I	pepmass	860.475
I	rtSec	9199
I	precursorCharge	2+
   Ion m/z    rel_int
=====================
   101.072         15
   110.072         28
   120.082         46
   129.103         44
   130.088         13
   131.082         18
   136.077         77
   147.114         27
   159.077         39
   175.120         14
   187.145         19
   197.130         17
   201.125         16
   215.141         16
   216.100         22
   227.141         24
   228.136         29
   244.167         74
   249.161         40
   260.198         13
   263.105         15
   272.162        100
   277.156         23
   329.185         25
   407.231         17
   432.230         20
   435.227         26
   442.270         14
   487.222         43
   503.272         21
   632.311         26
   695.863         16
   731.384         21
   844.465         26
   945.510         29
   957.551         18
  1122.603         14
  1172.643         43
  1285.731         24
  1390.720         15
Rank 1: SALYLSQLLVEAGMPK 0.99
Matched intensity: 72%
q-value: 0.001
Protein match: Aldehyde dehydrogenase (NAD(P)(+)) (ALD5, A0A1D8PGT5)
Organism: Candida albicans
Observed mass: 1718.935 Da
Order not shown by the fragments: S1-A2, S6-Q7, G13-M14
Fragment ions: y1 at 147.11; y2 at 244.17; y4 at 432.23; y5 at 503.27; y6 at 632.31; y7 at 731.38; y8 at 844.47; y9 at 957.55; y11 at 1172.64; y12 at 1285.73; b2 at 159.08; b3 at 272.16; b4 at 435.23; y1-H2O at 129.10; y1-NH3 at 130.09; y2-NH3 at 227.14; a2 at 131.08; a4 at 407.23; internal-LS at 201.13; internal-SQ at 216.10; internal-LY-CO at 249.16; internal-LY at 277.16; internal-LSQ at 329.19; internal-LSQL at 442.27; immonium Q at 101.07; immonium Y at 136.08

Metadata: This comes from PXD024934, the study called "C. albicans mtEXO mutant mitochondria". Sample source (organism): Candida albicans. Sample details: material: isolated mitochondria; extract: FASP trypsin digest. Proteins were proteolysed with trypsin. Note that the data were acquired on LTQ Orbitrap Elite with HCD fragmentation.